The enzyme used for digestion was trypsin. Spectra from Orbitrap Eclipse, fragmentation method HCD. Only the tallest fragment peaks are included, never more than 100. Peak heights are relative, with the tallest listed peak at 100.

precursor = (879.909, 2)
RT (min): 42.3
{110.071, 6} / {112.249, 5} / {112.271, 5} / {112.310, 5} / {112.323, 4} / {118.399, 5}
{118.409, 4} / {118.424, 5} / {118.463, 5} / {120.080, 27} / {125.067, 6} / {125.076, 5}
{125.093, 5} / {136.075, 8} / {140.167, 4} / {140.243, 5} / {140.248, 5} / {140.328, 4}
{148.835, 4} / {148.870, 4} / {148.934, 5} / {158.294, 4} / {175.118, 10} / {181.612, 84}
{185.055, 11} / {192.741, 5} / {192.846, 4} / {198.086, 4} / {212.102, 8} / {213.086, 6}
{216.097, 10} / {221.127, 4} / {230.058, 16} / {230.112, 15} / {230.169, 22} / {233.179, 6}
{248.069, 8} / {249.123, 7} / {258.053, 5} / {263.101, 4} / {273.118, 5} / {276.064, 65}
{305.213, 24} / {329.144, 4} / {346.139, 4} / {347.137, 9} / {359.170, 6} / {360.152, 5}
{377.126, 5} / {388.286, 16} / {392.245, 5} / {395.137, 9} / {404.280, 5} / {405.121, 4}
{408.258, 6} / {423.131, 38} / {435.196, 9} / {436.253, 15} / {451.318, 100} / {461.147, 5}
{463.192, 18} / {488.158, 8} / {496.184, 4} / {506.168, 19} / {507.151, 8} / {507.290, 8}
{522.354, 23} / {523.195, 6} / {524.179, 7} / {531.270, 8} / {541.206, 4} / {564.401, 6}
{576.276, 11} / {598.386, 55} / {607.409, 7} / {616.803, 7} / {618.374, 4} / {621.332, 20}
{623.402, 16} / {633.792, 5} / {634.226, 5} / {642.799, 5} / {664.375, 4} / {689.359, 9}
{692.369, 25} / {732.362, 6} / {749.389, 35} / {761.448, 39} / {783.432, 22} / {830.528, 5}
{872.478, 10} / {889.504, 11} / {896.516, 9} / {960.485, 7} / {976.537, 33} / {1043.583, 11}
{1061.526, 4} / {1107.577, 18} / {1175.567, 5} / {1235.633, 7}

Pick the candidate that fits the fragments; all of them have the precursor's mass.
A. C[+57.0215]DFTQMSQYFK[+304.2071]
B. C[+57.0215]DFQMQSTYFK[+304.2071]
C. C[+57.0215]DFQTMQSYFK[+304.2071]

A fits best.

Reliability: near certain, 99%
What each peak is:
m/z 451.318: y1
m/z 276.064: b2
m/z 598.386: y2
m/z 761.448: y3
m/z 423.131: b3
m/z 976.537: y5
m/z 120.080: imm(F)
m/z 305.213: cleaved tag
m/z 506.168: b4-H2O
m/z 1107.577: y6
m/z 889.504: y4
m/z 872.478: y4-NH3
m/z 347.137: internal QMS
m/z 395.137: a3
m/z 248.069: a2
m/z 136.075: imm(Y)
m/z 524.179: b4
m/z 1235.633: y7
m/z 634.226: b5-H2O
m/z 258.053: b2-H2O
m/z 496.184: a4
m/z 405.121: b3-H2O